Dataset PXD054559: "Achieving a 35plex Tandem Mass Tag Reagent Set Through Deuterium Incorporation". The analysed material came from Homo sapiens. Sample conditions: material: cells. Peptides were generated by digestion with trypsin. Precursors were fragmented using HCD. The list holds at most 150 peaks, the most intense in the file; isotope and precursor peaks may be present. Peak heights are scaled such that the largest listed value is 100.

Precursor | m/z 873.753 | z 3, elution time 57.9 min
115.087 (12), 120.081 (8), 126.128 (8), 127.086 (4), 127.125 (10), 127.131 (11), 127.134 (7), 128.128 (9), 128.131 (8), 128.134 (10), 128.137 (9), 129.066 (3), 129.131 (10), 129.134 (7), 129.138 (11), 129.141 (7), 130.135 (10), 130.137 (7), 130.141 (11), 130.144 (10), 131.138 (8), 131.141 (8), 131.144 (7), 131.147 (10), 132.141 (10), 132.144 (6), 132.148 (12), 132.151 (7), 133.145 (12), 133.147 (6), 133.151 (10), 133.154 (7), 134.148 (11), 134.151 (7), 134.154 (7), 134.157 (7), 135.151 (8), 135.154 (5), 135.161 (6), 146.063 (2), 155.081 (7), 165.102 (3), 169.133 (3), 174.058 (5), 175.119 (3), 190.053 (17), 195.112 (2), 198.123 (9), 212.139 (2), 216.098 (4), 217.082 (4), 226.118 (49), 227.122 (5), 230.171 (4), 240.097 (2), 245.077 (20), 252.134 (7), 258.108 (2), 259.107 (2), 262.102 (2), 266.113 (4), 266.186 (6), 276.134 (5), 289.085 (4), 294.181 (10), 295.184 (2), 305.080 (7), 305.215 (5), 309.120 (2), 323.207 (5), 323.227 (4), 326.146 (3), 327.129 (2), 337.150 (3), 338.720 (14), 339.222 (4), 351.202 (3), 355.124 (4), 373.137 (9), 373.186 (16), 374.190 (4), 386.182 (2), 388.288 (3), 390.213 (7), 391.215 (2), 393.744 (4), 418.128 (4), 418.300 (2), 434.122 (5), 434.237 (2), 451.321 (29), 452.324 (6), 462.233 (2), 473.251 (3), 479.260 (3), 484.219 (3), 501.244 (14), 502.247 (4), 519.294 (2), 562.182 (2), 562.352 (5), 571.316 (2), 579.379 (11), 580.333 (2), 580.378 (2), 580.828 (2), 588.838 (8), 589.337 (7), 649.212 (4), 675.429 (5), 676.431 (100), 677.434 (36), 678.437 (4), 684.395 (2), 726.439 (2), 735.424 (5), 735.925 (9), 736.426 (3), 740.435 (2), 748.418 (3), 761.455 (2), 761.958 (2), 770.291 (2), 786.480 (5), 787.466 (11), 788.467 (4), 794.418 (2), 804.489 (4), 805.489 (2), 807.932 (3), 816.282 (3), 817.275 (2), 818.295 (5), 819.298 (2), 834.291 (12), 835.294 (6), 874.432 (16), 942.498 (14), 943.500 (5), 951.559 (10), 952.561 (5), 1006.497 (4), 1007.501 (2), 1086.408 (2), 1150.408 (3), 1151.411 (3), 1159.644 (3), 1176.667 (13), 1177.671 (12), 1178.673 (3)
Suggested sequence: (+42.01)-M(+15.99)DEQSQGMQGPPVPQFQPQK(+304.21) (strong, 95%)
Molecular formula: C106[13C]7H176N28[15N]2O37S2
Theoretical neutral mass: 2618.2430 Da
Cleavages seen: 13 of 19
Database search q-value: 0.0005
Protein match: Serine/threonine-protein kinase Nek7 (NEK7, Q8TDX7)
Position in protein: 1-20
Neutral mass: 2618.237 Da
Stretches of unproven order: Q6-G7, M8-G10, P11-V13, P14-Q15
Marked peaks: 676.431 [y3]; 226.118 [internal PQ]; 677.434 [y3+i]; 451.321 [y1]; 245.077 [internal DE]; 190.053 [b1]; 373.186 [internal PQF]; 501.244 [internal PQFQ]; 338.720 [y3^2]; 1176.667 [y7]; 132.148 [reporter ion]; 1177.671 [y7+i]; 834.291 [b7]; 133.145 [reporter ion]; 134.148 [reporter ion]; 579.379 [y2]; 130.141 [reporter ion]; 129.138 [reporter ion]; 787.466 [y4-17]; 127.131 [reporter ion]; 127.125 [reporter ion]; 131.147 [reporter ion]; 130.135 [reporter ion]; 133.151 [reporter ion]; 951.559 [y5]; 129.131 [reporter ion]; 128.134 [reporter ion]; 294.181 [internal PPV]; 130.144 [reporter ion]; 132.141 [reporter ion]; 128.128 [reporter ion]; 373.137 [internal DEQ]; 735.925 [y10^2+i]; 128.137 [reporter ion]; 198.123 [internal PQ-28]; 126.128 [reporter ion]; 131.138 [reporter ion]; 135.151 [reporter ion]; 588.838 [y7^2]; 131.141 [reporter ion]; 120.081 [immonium F]; 128.131 [reporter ion]; 129.134 [reporter ion]; 305.080 [b2]; 129.141 [reporter ion]; 132.151 [reporter ion]; 133.154 [reporter ion]; 134.151 [reporter ion]; 130.137 [reporter ion]; 131.144 [reporter ion]; 134.154 [reporter ion]; 134.157 [reporter ion]; 127.134 [reporter ion]; 252.134 [internal GPP]; 155.081 [internal GP]; 589.337 [y7^2+i]; 133.147 [reporter ion]; 135.161 [reporter ion]; 835.294 [b7+i]; 132.144 [reporter ion]; 452.324 [y1+i]; 434.122 [b3]; 735.424 [y10^2]; 227.122 [internal PQ+i]; 305.215 [tag ion]; 135.154 [reporter ion]; 952.561 [y5+i]; 276.134 [internal QF]; 786.480 [y4-18]; 562.352 [y2-17]; 502.247 [internal PQFQ+i]; 804.489 [y4]; 355.124 [internal DEQ-18]; 788.467 [y4-17+i]; 339.222 [y3^2+i]; 127.086 [internal GP-28]; 217.082 [internal DE-28]; 678.437 [y3+2i]; 649.212 [b5]; 216.098 [internal QS]; 374.190 [internal PQF+i]; 1150.408 [b10]; 1151.411 [b10+i]; 816.282 [b7-18]; 1178.673 [y7+2i]; 1159.644 [y7-17]; 736.426 [y10^2+2i]; 351.202 [internal GPPV]; 770.291 [b7-64]; 195.112 [internal PP]; 580.378 [y2+i]; 240.097 [internal EQ-18]; 258.108 [internal EQ]; 519.294 [internal PPVPQ]; 562.182 [b4]; 805.489 [y4+i]; 295.184 [internal PPV+i]; 1086.408 [b10-64]